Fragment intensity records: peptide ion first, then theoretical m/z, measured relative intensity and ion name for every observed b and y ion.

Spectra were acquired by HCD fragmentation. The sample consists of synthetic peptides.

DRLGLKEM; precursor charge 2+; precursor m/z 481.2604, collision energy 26
150.058	8	y1
279.101	8	y2
406.735	100	b7^2
423.747	33	y7^2
555.325	33	b5
683.420	58	b6
812.462	8	b7

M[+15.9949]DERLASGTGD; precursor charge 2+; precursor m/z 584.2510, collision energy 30
134.045	32	y1
191.066	100	y2
263.070	14	b2
292.114	26	y3
349.135	11	y4
366.671	14	b6^2
392.112	5	b3
410.187	14	b7^2
436.167	25	y5
438.698	15	b8^2
489.221	26	b9^2
517.732	9	b10^2
548.213	10	b4
661.297	15	b5
732.334	88	b6
776.390	10	y8
819.367	59	b7
876.388	69	b8
905.432	10	y9
977.436	49	b9
1020.459	6	y10
1034.457	9	b10

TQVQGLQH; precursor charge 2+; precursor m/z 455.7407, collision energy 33
156.077	60	y1
230.114	100	b2
284.135	15	y2
329.182	8	b3
341.188	2	y6^2
397.219	5	y3
454.241	43	y4
457.241	3	b4
582.299	13	y5
681.368	53	y6

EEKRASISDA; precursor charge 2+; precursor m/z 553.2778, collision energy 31
205.082	90	y2
292.114	52	y3
424.235	46	y8^2
508.754	100	b9^2
701.358	33	b6
719.368	25	y7
814.442	71	b7
847.463	31	y8
901.474	40	b8
1016.501	40	b9

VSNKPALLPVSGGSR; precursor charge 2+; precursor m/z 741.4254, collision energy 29
175.119	3	y1
187.108	3	b2
301.151	3	b3
330.177	7	y7^2
429.246	7	b4
526.298	1	b5
527.306	1	y11^2
591.354	6	y12^2
648.375	2	y13^2
659.347	22	y7
691.891	3	y14^2
772.431	11	y8
823.504	4	b8
885.515	4	y9
956.552	6	y10
1053.605	100	y11

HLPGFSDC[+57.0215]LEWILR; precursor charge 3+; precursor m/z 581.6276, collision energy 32
175.119	37	y1
251.150	38	b2
276.650	5	b5^2
288.203	31	y2
294.187	4	y4^2
377.680	8	b7^2
401.287	31	y3
405.224	20	b4
552.293	26	b5
587.366	83	y4
639.325	12	b6
716.409	100	y5
754.352	22	b7
829.493	39	y6
914.383	34	b8
989.524	17	y7
1027.467	6	b9
1104.551	6	y8
1156.509	8	b10